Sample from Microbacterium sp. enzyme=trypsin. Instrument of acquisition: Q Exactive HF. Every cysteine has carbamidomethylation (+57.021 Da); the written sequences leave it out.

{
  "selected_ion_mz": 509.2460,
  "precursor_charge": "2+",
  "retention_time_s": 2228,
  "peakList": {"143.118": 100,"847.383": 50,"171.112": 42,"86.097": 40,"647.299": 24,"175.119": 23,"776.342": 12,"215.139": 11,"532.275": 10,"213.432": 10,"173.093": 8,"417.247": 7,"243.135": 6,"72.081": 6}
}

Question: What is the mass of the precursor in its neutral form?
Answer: The m/z less the proton mass (1.00728), all multiplied by 2, is 1016.477 Da.

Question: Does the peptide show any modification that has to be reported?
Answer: No, nothing to report.

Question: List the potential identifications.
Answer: GIAEDDLER (secure)

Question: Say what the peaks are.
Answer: imm(L/I) = 86.097 | a2 = 143.118 | b2 = 171.112 | y1 = 175.119 | internal LE-CO = 215.139 | internal LE = 243.135 | y3 = 417.247 | y4 = 532.275 | y5 = 647.299 | y6 = 776.342 | y7 = 847.383

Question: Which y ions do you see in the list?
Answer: y1, y3, y4, y5, y6 and y7.

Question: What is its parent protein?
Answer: DNA polymerase III subunit gamma/tau (dnaX, A0A4Y4B545, Microbacterium maritypicum), residues 316 to 324; number of other genes with the same peptide: 1.

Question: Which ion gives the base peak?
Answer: The signal at m/z 143.118 is annotated a2: the first 2 residues (GI), charge 1+, minus CO.

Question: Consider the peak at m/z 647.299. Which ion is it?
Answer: Peak m/z 647.299 -> y5: the last 5 residues (DDLER), charge 1+.